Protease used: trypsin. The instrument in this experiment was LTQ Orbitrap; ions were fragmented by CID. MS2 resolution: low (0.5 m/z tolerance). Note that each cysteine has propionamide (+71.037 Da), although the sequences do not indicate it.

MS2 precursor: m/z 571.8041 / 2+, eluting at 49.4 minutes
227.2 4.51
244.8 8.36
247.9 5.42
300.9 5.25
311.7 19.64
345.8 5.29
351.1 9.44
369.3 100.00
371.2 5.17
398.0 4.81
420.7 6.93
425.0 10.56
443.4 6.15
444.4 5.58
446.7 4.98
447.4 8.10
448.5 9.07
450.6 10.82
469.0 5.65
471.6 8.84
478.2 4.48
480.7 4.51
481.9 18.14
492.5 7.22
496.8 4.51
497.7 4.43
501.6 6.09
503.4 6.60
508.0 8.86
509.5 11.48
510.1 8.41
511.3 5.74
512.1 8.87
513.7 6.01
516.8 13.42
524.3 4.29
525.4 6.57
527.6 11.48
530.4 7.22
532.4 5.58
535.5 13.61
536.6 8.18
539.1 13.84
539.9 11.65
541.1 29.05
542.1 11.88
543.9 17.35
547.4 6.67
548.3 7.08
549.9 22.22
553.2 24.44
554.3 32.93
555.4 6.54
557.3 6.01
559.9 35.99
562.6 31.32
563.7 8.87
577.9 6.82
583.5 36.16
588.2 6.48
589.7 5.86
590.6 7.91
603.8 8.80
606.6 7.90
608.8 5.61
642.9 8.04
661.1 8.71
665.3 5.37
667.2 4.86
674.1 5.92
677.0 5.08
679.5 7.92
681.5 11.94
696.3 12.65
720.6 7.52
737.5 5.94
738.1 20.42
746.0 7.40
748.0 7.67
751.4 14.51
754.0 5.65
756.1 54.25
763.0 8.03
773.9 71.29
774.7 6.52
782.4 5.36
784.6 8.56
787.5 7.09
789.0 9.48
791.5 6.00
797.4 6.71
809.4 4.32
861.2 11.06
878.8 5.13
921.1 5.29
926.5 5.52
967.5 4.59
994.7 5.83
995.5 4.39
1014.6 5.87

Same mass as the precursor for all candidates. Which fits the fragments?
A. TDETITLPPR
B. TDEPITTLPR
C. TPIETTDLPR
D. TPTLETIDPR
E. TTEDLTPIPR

Answer: A

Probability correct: 99%
Matched peaks: [(369.3, "y3+"), (481.9, "y4+"), (696.3, "y6+"), (797.4, "y7+"), (345.8, "b3+"), (559.9, "b5+"), (661.1, "b6+"), (773.9, "b7+"), (756.1, "b7-H2O+"), (562.6, "prec-H2O++")]